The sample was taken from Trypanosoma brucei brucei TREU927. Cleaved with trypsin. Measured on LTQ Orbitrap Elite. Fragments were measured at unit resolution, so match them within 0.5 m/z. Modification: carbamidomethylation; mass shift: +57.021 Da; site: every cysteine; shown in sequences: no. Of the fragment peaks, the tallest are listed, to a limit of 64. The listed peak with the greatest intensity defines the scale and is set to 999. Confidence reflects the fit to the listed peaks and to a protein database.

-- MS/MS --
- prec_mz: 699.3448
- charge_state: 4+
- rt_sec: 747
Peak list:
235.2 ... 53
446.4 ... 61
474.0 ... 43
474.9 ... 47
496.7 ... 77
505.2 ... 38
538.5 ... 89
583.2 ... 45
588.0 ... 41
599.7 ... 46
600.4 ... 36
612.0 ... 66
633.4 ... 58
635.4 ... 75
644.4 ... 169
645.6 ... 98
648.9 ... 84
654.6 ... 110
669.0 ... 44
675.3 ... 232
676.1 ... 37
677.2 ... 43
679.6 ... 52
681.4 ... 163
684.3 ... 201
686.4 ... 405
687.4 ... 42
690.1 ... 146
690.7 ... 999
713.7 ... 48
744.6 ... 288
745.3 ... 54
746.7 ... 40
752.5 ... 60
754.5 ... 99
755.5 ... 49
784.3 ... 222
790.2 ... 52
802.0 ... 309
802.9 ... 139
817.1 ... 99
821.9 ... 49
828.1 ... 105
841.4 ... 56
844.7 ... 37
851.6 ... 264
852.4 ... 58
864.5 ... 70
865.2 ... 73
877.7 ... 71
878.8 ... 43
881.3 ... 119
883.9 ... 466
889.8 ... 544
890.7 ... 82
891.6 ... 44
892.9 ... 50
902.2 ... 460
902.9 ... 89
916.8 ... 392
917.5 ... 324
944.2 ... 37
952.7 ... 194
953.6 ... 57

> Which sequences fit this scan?
#1 KGQIIVDHTTVDAETSRECAHEAAR	confident, 99%

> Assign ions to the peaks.
583.2 y5 | 644.4 y11²⁺ | 744.6 y13²⁺ | 802.0 y14²⁺ | 851.6 y15²⁺ | 902.2 y16²⁺ | 952.7 y17²⁺ | 828.1 y22³⁺ | 889.8 y24³⁺ | 654.6 b12²⁺ | 690.1 b13²⁺ | 917.5 b17-H2O²⁺ | 754.5 b7 or b14²⁺

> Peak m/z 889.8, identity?
The peak at m/z 889.8 belongs to y24³⁺, i.e. the last 24 residues (GQIIVDHTTVDAETSRECAHEAAR), charge 3+.

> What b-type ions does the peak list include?
b12 and b13.

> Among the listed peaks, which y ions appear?
y5, y11, y13, y14, y15, y16, y17, y22 and y24.